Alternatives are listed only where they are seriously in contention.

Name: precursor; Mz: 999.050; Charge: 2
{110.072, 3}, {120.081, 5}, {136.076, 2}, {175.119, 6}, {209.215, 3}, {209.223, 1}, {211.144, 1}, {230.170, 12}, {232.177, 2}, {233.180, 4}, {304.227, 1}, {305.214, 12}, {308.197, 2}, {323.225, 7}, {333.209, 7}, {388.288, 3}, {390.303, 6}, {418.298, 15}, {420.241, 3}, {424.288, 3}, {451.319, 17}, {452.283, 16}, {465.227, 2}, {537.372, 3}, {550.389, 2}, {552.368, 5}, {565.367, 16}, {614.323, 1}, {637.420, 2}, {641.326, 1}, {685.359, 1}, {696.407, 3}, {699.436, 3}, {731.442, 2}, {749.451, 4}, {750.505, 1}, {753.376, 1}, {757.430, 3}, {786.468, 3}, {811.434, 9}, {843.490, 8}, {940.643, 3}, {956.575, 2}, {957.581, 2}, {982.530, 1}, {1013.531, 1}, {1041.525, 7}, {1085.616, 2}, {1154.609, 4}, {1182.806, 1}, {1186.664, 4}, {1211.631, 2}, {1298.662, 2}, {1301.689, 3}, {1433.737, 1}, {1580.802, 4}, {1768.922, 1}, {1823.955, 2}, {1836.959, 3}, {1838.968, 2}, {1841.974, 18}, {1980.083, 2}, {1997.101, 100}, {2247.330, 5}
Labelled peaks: y1 at 451.319, y2 at 552.368, y3 at 699.436, y4 at 786.468, y5 at 843.490, y6 at 956.575, y7 at 1085.616, y8 at 1186.664, y9 at 1301.689, b1 at 418.298, b2 at 565.367, b3 at 696.407, b4 at 811.434, b6 at 1041.525, b7 at 1154.609, b8 at 1211.631, b9 at 1298.662, a1 at 390.303, a2 at 537.372, a6 at 1013.531, p at 1997.101, immonium F at 120.081, whole tag at 305.214, y6 iso1 at 957.581
Best candidate: [TMTpro]-IFMDTELGSFTK[TMTpro] - 99%
Modified residues: a TMTpro tag on the N-terminus and a TMTpro tag on K12
Chemical formula: C79[13C]14H147N15[15N]4O26S
Bonds covered: 11 of 11
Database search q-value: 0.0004

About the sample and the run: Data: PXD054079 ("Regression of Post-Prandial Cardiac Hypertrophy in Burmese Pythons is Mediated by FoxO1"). The sample derives from Python bivittatus. Sample conditions: material: heart ventricle tissue; mixed: pooled feeding timepoints (TMT multiplex). The digesting enzyme was trypsin. Spectra from Q Exactive HF-X. Multiply charged fragments may be listed at their singly charged m/z, since the data were charge-deconvoluted.